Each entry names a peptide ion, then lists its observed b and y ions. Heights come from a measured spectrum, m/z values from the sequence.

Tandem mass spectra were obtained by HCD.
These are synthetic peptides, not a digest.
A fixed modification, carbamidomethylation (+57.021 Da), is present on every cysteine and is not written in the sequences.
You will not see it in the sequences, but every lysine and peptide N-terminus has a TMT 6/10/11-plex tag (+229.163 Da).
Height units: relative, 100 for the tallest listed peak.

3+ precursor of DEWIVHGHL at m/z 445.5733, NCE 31
132.102 ... 4.00 = y1
232.124 ... 10.00 = y4++
269.161 ... 26.00 = y2
281.658 ... 6.00 = y5++
326.182 ... 25.00 = y3
338.200 ... 1.00 = y6++
345.197 ... 14.00 = b1
463.241 ... 28.00 = y4
474.240 ... 71.00 = b2
505.269 ... 2.00 = b6++
533.780 ... 5.00 = b7++
562.310 ... 27.00 = y5
602.309 ... 2.00 = b8++
660.319 ... 100.00 = b3
675.394 ... 6.00 = y6
773.403 ... 34.01 = b4
872.472 ... 14.00 = b5
1009.530 ... 2.00 = b6
1066.552 ... 2.00 = b7

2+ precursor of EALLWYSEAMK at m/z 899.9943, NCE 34
359.213 ... 39.99 = b1
376.276 ... 43.99 = y1
430.250 ... 58.98 = b2
507.316 ... 25.00 = y2
543.334 ... 98.00 = b3
578.353 ... 34.01 = y3
656.418 ... 100.00 = b4
707.396 ... 13.00 = y4
794.428 ... 45.00 = y5
842.497 ... 37.99 = b5
957.491 ... 49.00 = y6
1005.561 ... 18.01 = b6
1092.593 ... 6.00 = b7
1143.571 ... 48.00 = y7
1221.635 ... 10.00 = b8
1256.655 ... 23.00 = y8
1292.672 ... 10.00 = b9
1369.739 ... 8.00 = y9
1423.713 ... 4.00 = b10
1440.776 ... 8.00 = y10

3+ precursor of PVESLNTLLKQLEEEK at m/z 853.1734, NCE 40
327.223 ... 8.00 = b1
376.276 ... 100.00 = y1
426.291 ... 62.01 = b2
505.318 ... 58.01 = y2
555.334 ... 91.02 = b3
634.361 ... 64.01 = y3
642.366 ... 68.02 = b4
681.406 ... 29.00 = y7++
737.948 ... 21.00 = y8++
755.450 ... 47.00 = b5
763.404 ... 62.01 = y4
777.487 ... 50.00 = b10++
794.490 ... 16.00 = y9++
841.516 ... 60.99 = b11++
845.014 ... 10.00 = y10++
869.493 ... 62.99 = b6
876.488 ... 68.02 = y5
898.058 ... 18.01 = b12++
902.035 ... 11.00 = y11++
958.577 ... 10.00 = y12++
962.580 ... 23.00 = b13++
970.541 ... 70.02 = b7
1002.093 ... 18.01 = y13++
1004.546 ... 58.98 = y6
1027.101 ... 14.00 = b14++
1066.614 ... 25.00 = y14++
1083.625 ... 54.00 = b8
1091.622 ... 14.00 = b15++
1116.149 ... 6.00 = y15++
1196.709 ... 43.99 = b9
1361.804 ... 31.01 = y7
1474.888 ... 21.00 = y8
1587.972 ... 5.00 = y9
1689.020 ... 4.00 = y10
1803.063 ... 3.00 = y11

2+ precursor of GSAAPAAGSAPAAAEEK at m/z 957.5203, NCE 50
287.192 ... 32.01 = b1
374.224 ... 100.00 = b2
376.276 ... 21.00 = y1
445.261 ... 89.99 = b3
505.318 ... 10.00 = y2
516.298 ... 56.01 = b4
613.351 ... 5.00 = b5
634.361 ... 4.00 = y3
684.388 ... 10.00 = b6
705.398 ... 3.00 = y4
755.425 ... 4.00 = b7
776.435 ... 2.00 = y5
812.446 ... 4.00 = b8
899.478 ... 3.00 = b9
944.525 ... 2.00 = y7

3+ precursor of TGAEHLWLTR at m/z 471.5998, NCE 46
175.119 ... 60.40 = y1
276.167 ... 12.50 = y2
331.218 ... 18.75 = b1
363.193 ... 12.50 = b5++
388.239 ... 56.25 = b2
389.251 ... 29.17 = y3
459.276 ... 91.65 = b3
513.280 ... 2.08 = y8++
575.330 ... 35.42 = y4
588.319 ... 100.00 = b4
688.414 ... 14.59 = y5
725.378 ... 4.17 = b5

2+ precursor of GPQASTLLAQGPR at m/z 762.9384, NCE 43
175.119 ... 39.99 = y1
272.172 ... 31.01 = y2
287.192 ... 100.00 = b1
329.193 ... 38.99 = y3
384.244 ... 9.00 = b2
457.252 ... 21.00 = y4
512.303 ... 66.99 = b3
528.289 ... 26.00 = y5
583.340 ... 43.99 = b4
641.373 ... 21.00 = y6
670.372 ... 38.99 = b5
754.457 ... 20.00 = y7
771.420 ... 73.00 = b6
855.505 ... 13.00 = y8
884.504 ... 50.98 = b7
942.537 ... 22.00 = y9
997.588 ... 18.99 = b8
1013.574 ... 20.00 = y10
1068.625 ... 11.00 = b9
1141.632 ... 7.00 = y11
1196.684 ... 3.00 = b10
1238.685 ... 14.00 = y12
1350.758 ... 9.00 = b12

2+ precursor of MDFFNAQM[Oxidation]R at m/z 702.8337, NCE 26
175.119 ... 30.00 = y1
322.154 ... 3.00 = y2
361.211 ... 31.01 = b1
476.238 ... 100.00 = b2
521.250 ... 4.00 = y4
623.306 ... 28.00 = b3
770.374 ... 18.99 = b4
782.361 ... 6.00 = y6
884.417 ... 30.00 = b5
929.430 ... 30.00 = y7
955.455 ... 26.00 = b6
1044.457 ... 10.00 = y8
1083.513 ... 35.01 = b7
1230.548 ... 7.00 = b8

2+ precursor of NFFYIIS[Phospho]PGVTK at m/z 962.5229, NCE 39
344.213 ... 83.98 = b1
376.276 ... 75.00 = y1
477.323 ... 60.01 = y2
491.282 ... 81.01 = b2
576.392 ... 12.00 = y3
633.413 ... 13.00 = y4
638.350 ... 99.02 = b3
730.466 ... 77.98 = y5
801.413 ... 100.00 = b4
897.464 ... 4.00 = y6
914.497 ... 46.00 = b5
1027.581 ... 11.00 = b6

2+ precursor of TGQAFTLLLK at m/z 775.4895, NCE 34
331.218 ... 36.01 = b1
376.276 ... 100.00 = y1
388.239 ... 14.00 = b2
489.360 ... 72.02 = y2
516.298 ... 52.00 = b3
587.335 ... 46.00 = b4
602.444 ... 52.98 = y3
715.528 ... 31.01 = y4
734.403 ... 37.99 = b5
816.576 ... 46.00 = y5
835.451 ... 50.98 = b6
948.535 ... 48.00 = b7
963.644 ... 37.01 = y6
1034.681 ... 27.00 = y7
1061.619 ... 56.98 = b8
1162.740 ... 6.00 = y8
1174.703 ... 38.99 = b9
1219.761 ... 28.00 = y9

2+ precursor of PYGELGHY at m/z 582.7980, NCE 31
182.081 ... 2.00 = y1
319.140 ... 17.00 = y2
376.162 ... 6.00 = y3
489.246 ... 4.00 = y4
490.286 ... 3.00 = b2
492.261 ... 13.00 = b7++
547.308 ... 5.00 = b3
676.350 ... 37.01 = b4
789.434 ... 24.00 = b5
838.373 ... 2.00 = y7
846.456 ... 100.00 = b6
983.515 ... 2.00 = b7

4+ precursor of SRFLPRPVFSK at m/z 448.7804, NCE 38
232.158 ... 1.00 = y2++
237.155 ... 24.00 = b2++
305.692 ... 1.00 = y3++
310.690 ... 7.00 = b3++
317.202 ... 3.00 = b1
329.541 ... 11.00 = b6+++
361.892 ... 2.00 = b7+++
367.232 ... 34.01 = b4++
376.276 ... 100.00 = y1
394.915 ... 2.00 = b8+++
403.752 ... 2.00 = y5++
415.758 ... 3.00 = b5++
443.938 ... 2.00 = b9+++
463.308 ... 73.00 = y2
472.949 ... 4.00 = b10+++
473.303 ... 14.00 = b2
481.803 ... 2.00 = y6++
493.809 ... 6.00 = b6++
530.329 ... 41.99 = y7++
542.335 ... 2.00 = b7++
586.871 ... 9.00 = y8++
591.869 ... 2.00 = b8++
610.376 ... 37.01 = y3
620.372 ... 2.00 = b3
660.406 ... 12.00 = y9++
665.403 ... 4.00 = b9++
708.919 ... 4.00 = b10++
709.445 ... 9.00 = y4
733.456 ... 2.00 = b4
806.497 ... 10.00 = y5
830.509 ... 1.00 = b5

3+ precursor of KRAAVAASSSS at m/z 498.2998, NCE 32
106.050 ... 30.00 = y1
193.082 ... 46.00 = y2
280.114 ... 4.00 = y3
367.146 ... 1.00 = y4
372.268 ... 1.00 = b2++
407.787 ... 1.00 = b3++
443.305 ... 3.00 = b4++
492.840 ... 10.00 = b5++
528.358 ... 28.00 = b6++
563.877 ... 62.01 = b7++
607.393 ... 100.00 = b8++
650.909 ... 98.00 = b9++
694.425 ... 32.01 = b10++